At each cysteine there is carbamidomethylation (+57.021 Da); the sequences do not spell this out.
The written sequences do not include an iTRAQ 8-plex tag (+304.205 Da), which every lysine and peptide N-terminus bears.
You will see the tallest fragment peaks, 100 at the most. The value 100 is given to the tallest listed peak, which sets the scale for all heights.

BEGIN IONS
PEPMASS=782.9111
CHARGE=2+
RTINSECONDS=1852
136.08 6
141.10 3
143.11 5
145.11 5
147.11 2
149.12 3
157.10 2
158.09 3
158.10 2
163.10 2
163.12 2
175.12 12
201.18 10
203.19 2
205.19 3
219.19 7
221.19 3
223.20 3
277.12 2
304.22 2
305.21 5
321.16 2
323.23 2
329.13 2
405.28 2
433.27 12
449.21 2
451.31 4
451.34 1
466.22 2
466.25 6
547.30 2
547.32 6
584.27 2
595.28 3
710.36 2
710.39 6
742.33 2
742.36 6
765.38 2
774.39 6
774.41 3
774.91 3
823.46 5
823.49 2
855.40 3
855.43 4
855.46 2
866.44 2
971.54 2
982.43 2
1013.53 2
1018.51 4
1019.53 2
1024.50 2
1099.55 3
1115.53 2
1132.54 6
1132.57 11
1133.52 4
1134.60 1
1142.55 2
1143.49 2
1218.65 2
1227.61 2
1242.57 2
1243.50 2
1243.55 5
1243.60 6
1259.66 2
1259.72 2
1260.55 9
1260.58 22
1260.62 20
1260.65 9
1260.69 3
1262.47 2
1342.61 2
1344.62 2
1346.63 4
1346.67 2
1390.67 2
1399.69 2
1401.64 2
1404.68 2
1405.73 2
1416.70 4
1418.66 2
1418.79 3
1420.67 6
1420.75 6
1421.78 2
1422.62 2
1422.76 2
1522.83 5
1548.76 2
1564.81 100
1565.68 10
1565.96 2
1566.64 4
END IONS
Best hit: QNYLFEQYR - probable
Monoisotopic mass: 1563.7988 Da; Explained intensity: 42%; Bond coverage: 8 of 8; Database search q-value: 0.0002; Protein: Cysteine--tRNA ligase, cytoplasmic (CARS1, A0ABI7W6C8); Protein positions: 191-199; Precursor neutral mass: 1563.808 Da
Peak annotations: 136.08 immonium Y | 158.09 y1-17 | 175.12 y1 | 305.21 intact tag | 321.16 y2-17 | 405.28 a1 | 433.27 b1 | 449.21 y3-17 | 466.25 y3 | 547.32 b2 | 595.28 y4 | 710.39 b3 | 742.36 y5 | 774.39 p-17^2+ | 823.46 b4 | 855.43 y6 | 1018.51 y7 | 1099.55 b6 | 1115.53 y8-17 | 1132.54 y8 | 1227.61 b7 | 1564.81 p

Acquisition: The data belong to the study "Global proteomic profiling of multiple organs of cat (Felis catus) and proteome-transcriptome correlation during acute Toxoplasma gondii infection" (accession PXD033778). Sample source (organism): Felis catus. Cleavage enzyme: trypsin. Instrument = TripleTOF 5600.